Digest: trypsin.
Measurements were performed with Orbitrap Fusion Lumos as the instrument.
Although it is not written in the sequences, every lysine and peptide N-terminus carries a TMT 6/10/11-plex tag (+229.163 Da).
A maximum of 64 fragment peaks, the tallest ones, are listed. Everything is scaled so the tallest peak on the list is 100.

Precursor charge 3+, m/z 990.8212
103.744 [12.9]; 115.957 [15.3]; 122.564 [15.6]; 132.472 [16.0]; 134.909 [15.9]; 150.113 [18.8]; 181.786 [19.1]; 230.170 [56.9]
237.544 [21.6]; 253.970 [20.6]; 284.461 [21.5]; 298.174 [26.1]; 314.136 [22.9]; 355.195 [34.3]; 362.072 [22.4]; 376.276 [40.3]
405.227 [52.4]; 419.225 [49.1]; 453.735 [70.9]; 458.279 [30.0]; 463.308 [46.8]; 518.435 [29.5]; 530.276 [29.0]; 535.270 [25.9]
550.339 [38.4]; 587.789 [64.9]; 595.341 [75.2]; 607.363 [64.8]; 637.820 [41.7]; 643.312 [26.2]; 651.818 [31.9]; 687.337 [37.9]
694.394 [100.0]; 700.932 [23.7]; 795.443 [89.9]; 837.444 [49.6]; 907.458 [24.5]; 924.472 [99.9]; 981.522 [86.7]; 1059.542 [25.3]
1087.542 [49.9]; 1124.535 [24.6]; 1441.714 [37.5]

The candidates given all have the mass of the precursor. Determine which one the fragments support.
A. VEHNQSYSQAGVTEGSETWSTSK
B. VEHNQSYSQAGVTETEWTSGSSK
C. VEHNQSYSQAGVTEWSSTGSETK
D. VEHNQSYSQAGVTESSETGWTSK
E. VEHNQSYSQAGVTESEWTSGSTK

Chosen: B (VEHNQSYSQAGVTETEWTSGSSK).

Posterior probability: 0.99
Ions assigned:
* 376.276 = y1+ +K
* 463.308 = y2+ +S
* 550.339 = y3+ +S
* 607.363 = y4+ +G
* 694.394 = y5+ +S
* 795.443 = y6+ +T
* 981.522 = y7+ +W
* 1441.714 = y11+
* 458.279 = b2+ +VE
* 595.341 = b3+ +H
* 298.174 = b3++
* 355.195 = b4++ +N
* 837.444 = b5+ +Q
* 419.225 = b5++
* 924.472 = b6+ +S
* 1087.542 = b7+ +Y
* 587.789 = b8++ +S
* 651.818 = b9++ +Q
* 687.337 = b10++ +A
* 453.735 = b6-H2O++
* 535.270 = b7-H2O++
* 643.312 = b9-NH3++
* 1059.542 = a7+
* 230.170 = whole tag